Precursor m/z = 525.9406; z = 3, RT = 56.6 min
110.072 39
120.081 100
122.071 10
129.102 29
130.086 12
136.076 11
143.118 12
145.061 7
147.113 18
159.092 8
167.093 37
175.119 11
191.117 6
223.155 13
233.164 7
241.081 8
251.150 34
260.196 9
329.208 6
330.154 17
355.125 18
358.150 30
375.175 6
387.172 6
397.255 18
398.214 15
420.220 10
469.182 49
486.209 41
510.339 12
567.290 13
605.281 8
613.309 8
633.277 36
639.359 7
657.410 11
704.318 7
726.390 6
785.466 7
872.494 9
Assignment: [Carbamidomethyl]-HYQFASGAFLHIK
Reliability: 65%
Other contenders: H[Carbamidomethyl]YQFASGAFLHIK [10%]; other [25%]
Precursor neutral mass: 1574.800 Da
Peaks accounted for (first sequence):
* 147.11 = y1
* 260.20 = y2
* 397.26 = y3
* 510.34 = y4
* 657.41 = y5
* 329.21 = y5(2+)
* 785.47 = y7
* 872.49 = y8
* 358.15 = b2
* 486.21 = b3
* 633.28 = b4
* 704.32 = b5
* 129.10 = y1-H2O
* 130.09 = y1-NH3
* 469.18 = b3-NH3
* 387.17 = b6-H2O(2+)
* 167.09 = a1
* 330.15 = a2
* 605.28 = a4
* 145.06 = int(SG)
* 223.16 = int(LH-CO)
* 251.15 = int(LH)
* 110.07 = Imm-H
* 120.08 = Imm-F
* 136.08 = Imm-Y

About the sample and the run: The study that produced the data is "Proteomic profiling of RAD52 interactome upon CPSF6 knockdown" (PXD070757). The sample is from Homo sapiens. Enzyme: trypsin. Spectra were acquired by HCD fragmentation; the instrument was Q Exactive.